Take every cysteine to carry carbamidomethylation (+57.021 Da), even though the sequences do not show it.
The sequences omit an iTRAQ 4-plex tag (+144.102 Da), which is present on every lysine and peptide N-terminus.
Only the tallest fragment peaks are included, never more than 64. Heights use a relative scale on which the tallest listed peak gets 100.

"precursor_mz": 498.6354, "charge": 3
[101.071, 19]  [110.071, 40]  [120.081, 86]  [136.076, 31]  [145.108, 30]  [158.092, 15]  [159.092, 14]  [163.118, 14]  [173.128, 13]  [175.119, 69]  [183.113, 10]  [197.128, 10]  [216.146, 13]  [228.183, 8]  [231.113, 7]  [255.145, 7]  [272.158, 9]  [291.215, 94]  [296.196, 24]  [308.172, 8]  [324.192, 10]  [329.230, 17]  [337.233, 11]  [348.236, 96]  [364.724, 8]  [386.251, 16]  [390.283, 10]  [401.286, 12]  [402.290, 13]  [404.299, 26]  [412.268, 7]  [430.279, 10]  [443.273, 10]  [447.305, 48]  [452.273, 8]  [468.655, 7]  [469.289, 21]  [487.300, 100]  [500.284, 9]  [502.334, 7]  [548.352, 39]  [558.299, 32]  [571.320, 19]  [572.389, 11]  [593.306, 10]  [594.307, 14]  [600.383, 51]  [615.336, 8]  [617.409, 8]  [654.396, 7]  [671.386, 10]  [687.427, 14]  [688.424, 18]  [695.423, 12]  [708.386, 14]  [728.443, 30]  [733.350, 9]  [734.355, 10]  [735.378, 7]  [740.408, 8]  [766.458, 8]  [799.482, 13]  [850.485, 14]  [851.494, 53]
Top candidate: AITGIQAFTVGK - 0.99
Monoisotopic mass: 1492.8857 Da; Precursor error: -0.9 ppm; Matched intensity: 51%; Bonds covered: 11 of 11; Protein match: Glutaryl-CoA dehydrogenase, mitochondrial (Gcdh, Q60759); Position in protein: 427-438; Organism: Mus musculus; Residues whose order the peaks leave open: none
Interpreted peaks:
101.071	immonium Q
120.081	immonium F
145.108	whole tag
216.146	b1
272.158	int. ITG
291.215	y1
329.230	b2
348.236	y2
412.268	b3-H2O
430.279	b3
447.305	y3
469.289	b4-H2O
487.300	b4
548.352	y4
572.389	a5
600.383	b5
695.423	y5
728.443	b6
766.458	y6
799.482	b7

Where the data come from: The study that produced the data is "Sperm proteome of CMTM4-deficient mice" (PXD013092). Species of origin: Mus musculus. Sample conditions: material: sperm; itraq mix: Cmtm4 knockout and wild type. For digestion, trypsin was used. Mass spectrometer used: Q Exactive.